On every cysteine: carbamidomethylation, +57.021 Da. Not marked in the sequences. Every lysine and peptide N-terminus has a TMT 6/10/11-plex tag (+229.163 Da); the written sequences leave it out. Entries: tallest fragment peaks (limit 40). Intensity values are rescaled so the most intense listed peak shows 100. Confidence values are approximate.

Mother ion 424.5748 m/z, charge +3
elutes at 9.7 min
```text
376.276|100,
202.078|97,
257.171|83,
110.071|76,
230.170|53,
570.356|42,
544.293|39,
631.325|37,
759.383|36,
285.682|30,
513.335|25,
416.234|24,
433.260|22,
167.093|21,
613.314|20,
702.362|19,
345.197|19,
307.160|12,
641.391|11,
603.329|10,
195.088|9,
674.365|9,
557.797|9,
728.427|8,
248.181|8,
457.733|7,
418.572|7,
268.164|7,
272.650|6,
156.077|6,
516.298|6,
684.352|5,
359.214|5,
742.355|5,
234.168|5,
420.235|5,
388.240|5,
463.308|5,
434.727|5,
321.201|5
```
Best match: N(+0.98)AQSAGHK
Match probability: 99%
Mods: deamidation on N1
Molecular formula: C48[13C]8H92N14[15N]2O17
Mass error: -0.8 ppm
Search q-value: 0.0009
Annotation: 110.071 [imm H]; 167.093 [GH-CO internal]; 195.088 [GH internal]; 230.170 [cleaved tag]; 257.171 [y2²⁺]; 285.682 [y3²⁺]; 321.201 [y4²⁺]; 345.197 [b1]; 376.276 [y1]; 388.240 [a2]; 416.234 [b2]; 418.572 [prec-H2O³⁺]; 420.235 [y6-NH3²⁺]; 513.335 [y2]; 516.298 [a3]; 544.293 [b3]; 570.356 [y3]; 603.329 [a4]; 613.314 [b4-H2O]; 631.325 [b4]; 641.391 [y4]; 674.365 [a5]; 684.352 [b5-H2O]; 702.362 [b5]; 728.427 [y5]; 742.355 [b6-NH3]; 759.383 [b6]

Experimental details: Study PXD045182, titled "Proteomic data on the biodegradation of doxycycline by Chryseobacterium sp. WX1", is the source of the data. Material from Chryseobacterium sp. P567 was analysed. Sample conditions: strain: WX1; material: cells; time: 24 h; medium: doxycycline degradation medium. For digestion, trypsin was used. Acquisition details: instrument Orbitrap Exploris 480, fragmentation HCD.